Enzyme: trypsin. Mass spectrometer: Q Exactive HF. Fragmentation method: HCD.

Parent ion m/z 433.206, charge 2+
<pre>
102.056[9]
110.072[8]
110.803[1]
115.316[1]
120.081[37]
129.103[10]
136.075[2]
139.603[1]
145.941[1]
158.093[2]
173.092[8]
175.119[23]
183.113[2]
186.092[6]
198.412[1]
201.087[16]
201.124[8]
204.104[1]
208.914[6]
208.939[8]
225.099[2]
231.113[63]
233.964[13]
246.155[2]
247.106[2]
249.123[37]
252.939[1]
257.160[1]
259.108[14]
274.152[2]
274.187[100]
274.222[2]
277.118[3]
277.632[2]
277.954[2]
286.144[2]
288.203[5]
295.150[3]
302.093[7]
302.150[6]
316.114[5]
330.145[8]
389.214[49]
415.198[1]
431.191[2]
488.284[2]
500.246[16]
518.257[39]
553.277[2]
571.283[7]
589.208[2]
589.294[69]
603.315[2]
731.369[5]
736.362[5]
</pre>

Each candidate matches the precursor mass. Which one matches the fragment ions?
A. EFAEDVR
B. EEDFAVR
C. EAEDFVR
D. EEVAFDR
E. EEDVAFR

Best fit: A

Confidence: 0.99
Annotated peaks: y1 175.119 | y2 274.187 | y3 389.214 | y4 518.257 | y5 589.294 | y5^2 295.150 | y6 736.362 | b2 277.118 | y1-NH3 158.093 | y2-NH3 257.160 | y4-H2O 500.246 | y5-H2O 571.283 | y5-H2O^2 286.144 | b2-H2O 259.108 | b3-H2O 330.145 | a1 102.056 | a2 249.123 | AE-CO internal 173.092 | AE internal 201.087 | AED internal 316.114 | F immonium 120.081